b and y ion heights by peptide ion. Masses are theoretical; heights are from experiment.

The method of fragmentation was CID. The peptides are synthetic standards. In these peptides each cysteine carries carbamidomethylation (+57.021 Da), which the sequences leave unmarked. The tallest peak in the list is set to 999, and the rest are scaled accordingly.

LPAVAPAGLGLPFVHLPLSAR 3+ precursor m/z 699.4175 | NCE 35
```
(282.18 20) (b3+)
(381.25 50) (b4+)
(397.24 10) (y7++)
(446.27 20) (y4+)
(452.29 100) (b5+)
(543.32 140) (y5+)
(549.34 70) (b6+)
(568.83 140) (y10++)
(620.38 20) (b7+)
(625.37 20) (y11++)
(653.89 80) (y12++)
(656.41 90) (y6+)
(677.40 250) (b8+)
(720.92 70) (b15++)
(738.94 70) (y14++)
(774.46 40) (y15++)
(777.46 70) (b16++)
(790.48 10) (b9+)
(793.47 90) (y7+)
(822.98 999) (y16++)
(847.50 30) (b10+)
(858.50 559) (y17++)
(892.54 20) (y8+)
(908.04 200) (y18++)
(926.05 40) (b19++)
(943.55 260) (y19++)
(960.59 70) (b11+)
(961.57 50) (b20++)
(992.08 30) (y20++)
(1136.66 100) (y10+)
```

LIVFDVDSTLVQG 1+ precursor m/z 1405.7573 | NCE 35
```
(687.41 20) (b6+)
(802.43 40) (b7+)
(889.47 60) (b8+)
(990.51 210) (b9+)
(1080.52 20) (y10+)
(1103.60 490) (b10+)
(1202.67 999) (b11+)
(1330.73 390) (b12+)
```

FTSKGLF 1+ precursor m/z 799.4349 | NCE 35
```
(249.12 10) (b2+)
(336.16 10) (b3+)
(464.29 210) (y4+)
(521.27 130) (b5+)
(551.32 180) (y5+)
(634.36 999) (b6+)
(652.37 40) (y6+)
```

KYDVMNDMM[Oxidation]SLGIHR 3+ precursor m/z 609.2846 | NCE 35
```
(175.12 20) (y1+)
(213.13 10) (y3++)
(241.65 20) (y4++)
(253.63 20) (b4++)
(292.17 30) (b2+)
(298.19 20) (y5++)
(312.18 130) (y2+)
(341.70 40) (y6++)
(407.19 70) (b3+)
(415.22 100) (y7++)
(425.26 100) (y3+)
(433.69 30) (b7++)
(480.74 220) (y8++)
(482.28 819) (y4+)
(499.21 20) (b8++)
(506.26 100) (b4+)
(538.25 70) (y9++)
(572.73 50) (b9++)
(595.37 240) (y5+)
(616.24 20) (b10++)
(637.30 60) (b5+)
(660.80 180) (y11++)
(672.79 20) (b11++)
(682.40 430) (y6+)
(701.30 60) (b12++)
(710.33 180) (y12++)
(751.34 30) (b6+)
(757.84 30) (b13++)
(767.84 360) (y13++)
(826.37 180) (b14++)
(829.43 210) (y7+)
(849.38 999) (y14++)
(866.37 310) (b7+)
(960.48 30) (y8+)
(997.41 140) (b8+)
(1075.50 20) (y9+)
(1144.45 40) (b9+)
(1189.55 10) (y10+)
(1231.48 50) (b10+)
(1401.58 20) (b12+)
```